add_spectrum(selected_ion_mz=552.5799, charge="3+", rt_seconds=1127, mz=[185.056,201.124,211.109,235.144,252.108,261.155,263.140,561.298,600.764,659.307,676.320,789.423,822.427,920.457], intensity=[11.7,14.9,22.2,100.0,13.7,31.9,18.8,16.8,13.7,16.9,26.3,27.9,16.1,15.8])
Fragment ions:
y2: 261.16
y5: 561.30
y6: 676.32
y7: 789.42
y8: 920.46
b2: 263.14
y6-NH3: 659.31
a2: 235.14
Interpretation: YVDDENMIDGKDNK (high)
Mods: none; Formula: C68H106N18O28S; Intensity explained: 73%; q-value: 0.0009; Observed mass: 1654.718 Da

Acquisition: The digest was prepared with trypsin. The spectra were recorded with HCD fragmentation.